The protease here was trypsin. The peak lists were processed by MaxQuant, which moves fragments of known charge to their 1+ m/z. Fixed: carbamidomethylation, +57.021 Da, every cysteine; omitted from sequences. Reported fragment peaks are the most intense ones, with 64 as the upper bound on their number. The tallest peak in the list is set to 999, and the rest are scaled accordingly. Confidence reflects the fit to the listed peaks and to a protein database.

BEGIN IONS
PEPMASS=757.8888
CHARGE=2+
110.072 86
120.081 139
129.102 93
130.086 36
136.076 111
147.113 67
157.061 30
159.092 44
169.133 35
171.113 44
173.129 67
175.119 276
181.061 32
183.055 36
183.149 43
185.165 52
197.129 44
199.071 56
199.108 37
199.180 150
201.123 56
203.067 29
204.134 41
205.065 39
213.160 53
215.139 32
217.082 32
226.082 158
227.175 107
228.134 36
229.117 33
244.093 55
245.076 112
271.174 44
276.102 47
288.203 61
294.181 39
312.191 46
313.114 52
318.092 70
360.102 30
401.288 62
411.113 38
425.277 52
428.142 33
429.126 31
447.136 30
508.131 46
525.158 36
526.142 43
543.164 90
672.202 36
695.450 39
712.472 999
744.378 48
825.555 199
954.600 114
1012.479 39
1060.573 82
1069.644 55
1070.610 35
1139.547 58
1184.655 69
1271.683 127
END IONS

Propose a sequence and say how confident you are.
ENSDDEIPTLIIR
Match probability: 90%
Not ruled out: ENSDDELPTLIIR (10%)
Leucine and isoleucine cannot be told apart here.

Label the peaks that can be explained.
175.119 is y1; 288.203 is y2; 401.288 is y3; 712.472 is y6; 825.555 is y7; 954.600 is y8; 1184.655 is y10; 1271.683 is y11; 244.093 is b2; 271.174 is y2-NH3; 695.450 is y6-NH3; 226.082 is b2-H2O; 313.114 is b3-H2O; 428.142 is b4-H2O; 429.126 is b4-NH3; 543.164 is b5-H2O; 171.113 is internal PT-CO; 197.129 is internal TL-H2O; 199.108 is internal PT; 199.180 is internal LI-CO; 203.067 is internal SD; 215.139 is internal TL; 217.082 is internal DE-CO; 227.175 is internal LI; 245.076 is internal DE; 294.181 is internal IPT-H2O; 312.191 is internal IPT; 318.092 is internal SDD; 360.102 is internal DDE; 425.277 is internal IPTL; 447.136 is internal SDDE

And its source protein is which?
Origin recognition complex subunit 1 (SFRICE_002853, A0A2H1WYC9, Spodoptera frugiperda), residues 280 to 292; the same sequence is also encoded elsewhere (other genes: 3).

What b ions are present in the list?
b2.

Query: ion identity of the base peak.
At m/z 712.472: y6, corresponding to the last 6 residues (PTLIIR), charge 1+.

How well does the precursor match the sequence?
Expected m/z 757.8885; deviation +0.4 ppm.